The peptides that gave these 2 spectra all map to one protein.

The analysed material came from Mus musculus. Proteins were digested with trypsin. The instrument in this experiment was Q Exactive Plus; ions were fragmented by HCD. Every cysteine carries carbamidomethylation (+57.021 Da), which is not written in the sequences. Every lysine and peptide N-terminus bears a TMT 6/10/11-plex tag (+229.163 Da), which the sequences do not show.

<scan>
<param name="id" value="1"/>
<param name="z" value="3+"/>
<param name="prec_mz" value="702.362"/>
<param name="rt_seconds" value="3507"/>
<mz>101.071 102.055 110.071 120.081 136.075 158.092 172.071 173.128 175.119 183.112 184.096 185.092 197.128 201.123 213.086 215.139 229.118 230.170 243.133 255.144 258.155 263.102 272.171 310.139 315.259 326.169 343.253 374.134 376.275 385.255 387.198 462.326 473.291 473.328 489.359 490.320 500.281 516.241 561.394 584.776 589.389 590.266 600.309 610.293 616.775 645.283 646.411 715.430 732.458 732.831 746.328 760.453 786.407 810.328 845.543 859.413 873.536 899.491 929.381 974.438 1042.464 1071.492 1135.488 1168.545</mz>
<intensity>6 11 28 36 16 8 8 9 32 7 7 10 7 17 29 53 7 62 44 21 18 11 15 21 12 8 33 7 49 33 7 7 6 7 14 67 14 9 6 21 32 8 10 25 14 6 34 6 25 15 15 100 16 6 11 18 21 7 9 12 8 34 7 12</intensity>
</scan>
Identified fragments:
- 175.12: y(1) +R
- 810.33: y(6)
- 1135.49: y(9) +PDI
- 616.78: y(10)²⁺ +P
- 343.25: b(1) +L
- 490.32: b(2) +F
- 589.39: b(3) +V
- 646.41: b(4) +G
- 760.45: b(5) +N
- 873.54: b(6) +L
- 158.09: y(1)-NH3
- 258.16: y(2)-CH4SO
- 387.20: y(3)-CH4SO
- 516.24: y(4)-CH4SO
- 645.28: y(5)-CH4SO
- 746.33: y(6)-CH4SO
- 859.41: y(7)-CH4SO
- 974.44: y(8)-CH4SO
- 1071.49: y(9)-CH4SO
- 1168.55: y(10)-CH4SO
- 584.78: y(10)-CH4SO²⁺
- 315.26: a(1)
- 462.33: a(2)
- 561.39: a(3)
- 732.46: a(5)
- 845.54: a(6)
- 310.14: int. PPD
- 326.17: int. PDI
- 102.06: E immonium
- 120.08: F immonium
- 230.17: cleaved tag
Rank 1: LFVGNLPPDITEEEM(ox)R, 99%

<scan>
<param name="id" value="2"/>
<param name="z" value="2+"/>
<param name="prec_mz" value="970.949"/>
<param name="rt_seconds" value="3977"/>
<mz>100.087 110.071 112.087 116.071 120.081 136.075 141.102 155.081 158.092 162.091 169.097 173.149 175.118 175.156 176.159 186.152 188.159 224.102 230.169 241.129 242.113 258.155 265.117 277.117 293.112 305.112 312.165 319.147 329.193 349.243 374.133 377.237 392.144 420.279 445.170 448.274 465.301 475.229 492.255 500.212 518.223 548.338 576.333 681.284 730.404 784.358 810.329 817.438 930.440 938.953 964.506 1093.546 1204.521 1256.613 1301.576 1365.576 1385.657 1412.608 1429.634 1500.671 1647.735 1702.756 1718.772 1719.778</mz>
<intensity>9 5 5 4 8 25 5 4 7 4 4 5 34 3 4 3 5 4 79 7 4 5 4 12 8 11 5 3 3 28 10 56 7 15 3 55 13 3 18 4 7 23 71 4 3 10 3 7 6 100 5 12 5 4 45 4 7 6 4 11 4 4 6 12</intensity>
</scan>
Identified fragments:
- 175.12: y(1) +R
- 1365.58: y(11)
- 377.24: b(1) +F
- 448.27: b(2) +A
- 576.33: b(3) +Q
- 730.40: b(5) +PG
- 817.44: b(6) +S
- 964.51: b(7) +F
- 1093.55: b(8) +E
- 1256.61: b(9) +Y
- 1385.66: b(10) +E
- 158.09: y(1)-NH3
- 258.16: y(2)-CH4SO
- 329.19: y(3)-CH4SO
- 492.26: y(4)-CH4SO
- 784.36: y(6)-CH4SO
- 1204.52: y(10)-CH4SO
- 1301.58: y(11)-CH4SO
- 1429.63: y(12)-CH4SO
- 1500.67: y(13)-CH4SO
- 349.24: a(1)
- 420.28: a(2)
- 548.34: a(3)
- 938.95: precursor-CH4SO²⁺
- 155.08: int. PG
- 224.10: int. PGS-H2O
- 242.11: int. PGS
- 265.12: int. EY-CO
- 277.12: int. FE
- 293.11: int. EY
- 518.22: int. PGSFE
- 681.28: int. PGSFEY
- 112.09: R-NH3 immonium
- 120.08: F immonium
- 136.08: Y immonium
- 230.17: cleaved tag
Rank 1: FAQPGSFEYEYAM(ox)R, 99%

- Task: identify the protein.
  Non-POU domain-containing octamer-binding protein (Nono, Q99K48).

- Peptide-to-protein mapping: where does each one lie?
  LFVGNLPPDITEEEMR (78-93), FAQPGSFEYEYAMR (259-272).

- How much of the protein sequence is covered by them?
  30 of 473 residues (6%).